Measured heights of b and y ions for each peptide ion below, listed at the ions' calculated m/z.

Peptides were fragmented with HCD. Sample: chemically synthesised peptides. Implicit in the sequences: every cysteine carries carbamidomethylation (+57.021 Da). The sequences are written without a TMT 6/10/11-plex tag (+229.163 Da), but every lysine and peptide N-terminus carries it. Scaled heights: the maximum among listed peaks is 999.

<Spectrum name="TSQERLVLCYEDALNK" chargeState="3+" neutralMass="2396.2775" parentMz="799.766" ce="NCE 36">
<mz>331.22 376.28 416.23 418.25 472.77 490.32 522.31 546.31 578.85 603.40 658.86 674.44 675.35 740.40 789.47 804.92 831.45 861.97 862.43 897.95 918.51 926.50 944.54 954.49 990.52 1011.51 1034.04 1043.60 1081.57 1156.69 1241.60 1316.72 1354.69 1453.76 1608.83 1723.85</mz>
<intensity>75 471 151 38 38 547 113 75 113 283 151 584 75 94 320 189 19 113 999 264 226 19 38 132 38 113 94 57 151 57 113 19 57 38 19 75</intensity>
<ann>"b1" "y1" "b5++" "b2" "b6++" "y2" "b7++" "b3" "b8++" "y3" "b9++" "y4" "b4" "b10++" "y5" "b11++" "b5" "y12++" "b12++" "b13++" "y6" "y13++" "b6" "b14++" "y14++" "b15++" "y15++" "b7" "y7" "b8" "y8" "b9" "y9" "y10" "b11" "b12"</ann>
</Spectrum>

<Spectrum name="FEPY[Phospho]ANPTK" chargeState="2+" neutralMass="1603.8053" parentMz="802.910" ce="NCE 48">
<mz>376.28 377.24 477.32 506.28 574.38 603.33 688.42 759.46 846.36 917.40 1031.44</mz>
<intensity>579 999 150 699 519 90 70 30 30 10 20</intensity>
<ann>"y1" "b1" "y2" "b2" "y3" "b3" "y4" "y5" "b4" "b5" "b6"</ann>
</Spectrum>

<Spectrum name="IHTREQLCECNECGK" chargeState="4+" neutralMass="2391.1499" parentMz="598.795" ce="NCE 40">
<mz>217.15 240.66 297.17 332.19 343.25 369.23 376.28 433.30 433.76 466.24 480.31 497.79 554.33 593.33 600.62 634.34 698.86 722.37 778.88 835.90 836.41 900.42 994.56</mz>
<intensity>20 20 50 50 110 20 300 999 70 40 40 310 320 500 30 250 350 90 70 160 170 40 30</intensity>
<ann>"y2++" "b2++" "y3++" "b6+++" "b1" "b4++" "y1" "y2" "b5++" "b9+++" "b2" "b6++" "b7++" "y3" "b12+++" "b8++" "b9++" "y4" "b10++" "b11++" "y5" "b12++" "b6"</ann>
</Spectrum>

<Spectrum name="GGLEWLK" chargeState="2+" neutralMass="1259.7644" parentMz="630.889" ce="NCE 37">
<mz>287.19 344.21 376.28 457.30 489.36 586.34 675.44 772.42 804.48 885.50 917.57 974.59</mz>
<intensity>150 230 799 340 440 999 539 609 260 450 70 120</intensity>
<ann>"b1" "b2" "y1" "b3" "y2" "b4" "y3" "b5" "y4" "b6" "y5" "y6"</ann>
</Spectrum>

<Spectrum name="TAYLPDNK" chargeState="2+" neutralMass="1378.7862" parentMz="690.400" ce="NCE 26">
<mz>331.22 351.70 376.28 402.26 490.32 565.32 605.35 678.40 702.40 815.48 890.48 978.55 1004.53 1049.58</mz>
<intensity>230 20 60 250 789 470 40 739 999 230 529 160 40 190</intensity>
<ann>"b1" "y4++" "y1" "b2" "y2" "b3" "y3" "b4" "y4" "y5" "b6" "y6" "b7" "y7"</ann>
</Spectrum>

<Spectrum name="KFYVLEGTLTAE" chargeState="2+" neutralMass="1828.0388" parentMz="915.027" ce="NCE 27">
<mz>148.06 219.10 320.15 433.23 587.43 591.30 619.88 648.39 698.92 720.34 755.46 805.98 841.50 897.56 996.63 1109.71 1238.75 1295.78 1396.82 1509.91</mz>
<intensity>40 40 70 40 50 20 290 170 909 40 829 999 290 80 140 150 160 80 130 110</intensity>
<ann>"y1" "y2" "y3" "y4" "b1" "y6" "b6++" "b7++" "b8++" "y7" "b9++" "b10++" "b11++" "b3" "b4" "b5" "b6" "b7" "b8" "b9"</ann>
</Spectrum>

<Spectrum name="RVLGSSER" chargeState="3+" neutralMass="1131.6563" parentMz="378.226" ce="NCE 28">
<mz>175.12 193.64 196.10 239.62 243.17 299.72 304.16 328.23 391.19 415.26 478.23 479.78 535.25 648.33 742.48 747.40 829.51</mz>
<intensity>999 240 20 40 20 20 60 40 180 260 240 430 849 220 30 120 20</intensity>
<ann>"y1" "b1++" "y3++" "y4++" "b2++" "b3++" "y2" "b4++" "y3" "b6++" "y4" "b7++" "y5" "y6" "b5" "y7" "b6"</ann>
</Spectrum>

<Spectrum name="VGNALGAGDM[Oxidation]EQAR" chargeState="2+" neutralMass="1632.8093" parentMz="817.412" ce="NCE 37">
<mz>175.12 246.16 329.24 374.21 386.26 500.30 503.26 571.34 650.29 684.42 741.45 812.48 822.34 893.38 950.40 984.53 1063.48 1131.57 1134.52 1260.61 1305.59 1459.70</mz>
<intensity>645 123 707 461 277 584 200 845 215 722 400 369 31 15 92 999 31 15 46 31 77 31</intensity>
<ann>"y1" "y2" "b1" "y3" "b2" "b3" "y4" "b4" "y5" "b5" "b6" "b7" "y7" "y8" "y9" "b9" "y10" "b10" "y11" "b11" "y13" "b13"</ann>
</Spectrum>

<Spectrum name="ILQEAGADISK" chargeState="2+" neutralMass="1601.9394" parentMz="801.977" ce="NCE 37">
<mz>343.25 376.28 456.34 463.31 576.39 584.40 691.42 713.44 762.46 784.48 819.48 841.50 890.51 912.54 1019.56 1027.56 1140.65 1147.62 1227.68 1260.70</mz>
<intensity>999 400 579 529 709 450 220 500 110 250 360 160 380 110 210 480 100 150 50 270</intensity>
<ann>"b1" "y1" "b2" "y2" "y3" "b3" "y4" "b4" "y5" "b5" "y6" "b6" "y7" "b7" "y8" "b8" "b9" "y9" "b10" "y10"</ann>
</Spectrum>

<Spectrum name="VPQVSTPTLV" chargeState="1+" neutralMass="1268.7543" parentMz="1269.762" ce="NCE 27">
<mz>231.17 329.24 426.29 429.27 530.32 554.35 653.42 740.45 841.50 941.53 1039.60 1152.68</mz>
<intensity>30 789 30 230 70 200 460 330 999 519 60 70</intensity>
<ann>"y2" "b1" "b2" "y4" "y5" "b3" "b4" "b5" "b6" "y9" "b8" "b9"</ann>
</Spectrum>

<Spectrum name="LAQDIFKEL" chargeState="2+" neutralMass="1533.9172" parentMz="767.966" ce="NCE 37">
<mz>343.25 414.29 542.35 618.40 637.90 657.38 702.42 765.47 770.46 878.55 917.53 993.58 1121.64 1192.68</mz>
<intensity>729 400 210 320 310 999 410 400 310 400 170 170 140 320</intensity>
<ann>"b1" "b2" "b3" "y3" "b7++" "b4" "b8++" "y4" "b5" "y5" "b6" "y6" "y7" "y8"</ann>
</Spectrum>

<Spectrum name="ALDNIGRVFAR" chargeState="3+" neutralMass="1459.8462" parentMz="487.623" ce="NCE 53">
<mz>175.12 246.16 301.21 353.21 393.22 409.75 414.29 466.77 485.29 492.29 524.29 529.32 643.36 705.42 756.45 813.47</mz>
<intensity>839 140 859 20 250 10 390 50 50 190 10 999 280 20 20 30</intensity>
<ann>"y1" "y2" "b1" "y6++" "y3" "y7++" "b2" "y8++" "b7++" "y4" "y9++" "b3" "b4" "y6" "b5" "b6"</ann>
</Spectrum>